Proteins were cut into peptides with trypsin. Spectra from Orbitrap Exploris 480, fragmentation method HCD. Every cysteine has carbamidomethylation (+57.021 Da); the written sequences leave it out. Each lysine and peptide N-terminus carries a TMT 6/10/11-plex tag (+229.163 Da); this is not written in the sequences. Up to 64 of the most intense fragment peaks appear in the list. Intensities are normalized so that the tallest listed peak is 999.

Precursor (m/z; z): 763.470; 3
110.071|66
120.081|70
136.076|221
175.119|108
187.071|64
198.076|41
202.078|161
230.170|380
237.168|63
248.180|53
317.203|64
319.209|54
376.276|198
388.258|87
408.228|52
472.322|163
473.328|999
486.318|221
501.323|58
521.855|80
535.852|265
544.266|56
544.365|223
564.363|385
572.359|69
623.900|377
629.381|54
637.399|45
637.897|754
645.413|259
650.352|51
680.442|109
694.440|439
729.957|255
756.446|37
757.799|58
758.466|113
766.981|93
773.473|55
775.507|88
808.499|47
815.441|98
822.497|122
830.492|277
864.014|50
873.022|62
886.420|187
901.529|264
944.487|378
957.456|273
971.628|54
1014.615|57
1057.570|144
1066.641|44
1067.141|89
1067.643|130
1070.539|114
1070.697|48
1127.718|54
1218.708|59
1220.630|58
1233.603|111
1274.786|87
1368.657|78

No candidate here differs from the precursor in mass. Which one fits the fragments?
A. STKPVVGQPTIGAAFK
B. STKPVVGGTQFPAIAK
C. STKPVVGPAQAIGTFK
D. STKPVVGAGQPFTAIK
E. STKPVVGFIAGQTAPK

Candidate E: STKPVVGFIAGQTAPK. Matched b and y ion counts: 11 for A, 11 for B, 11 for C, 12 for D and 26 for E.

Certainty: confident
Peak labels:
- y2, 473.328
- b8++, 637.897
- b9++, 694.440
- b7++, 564.363
- whole tag, 230.170
- y6, 830.492
- b6++, 535.852
- y7, 901.529
- y4, 645.413
- b10++, 729.957
- y3, 544.365
- b5++, 486.318
- y1, 376.276
- b12++, 822.497
- b11++, 758.466
- b3, 775.507
- b3++, 388.258
- b8, 1274.786
- imm F, 120.081
- b1, 317.203
- y2++, 237.168
- b13++, 873.022
- y10, 1218.708
- p-NH3+++, 757.799
- y8, 1014.615
- y5, 773.473
- b8-NH3++, 629.381
- b7, 1127.718
- b5, 971.628
- b13-H2O++, 864.014
- b6, 1070.697
- y5-NH3, 756.446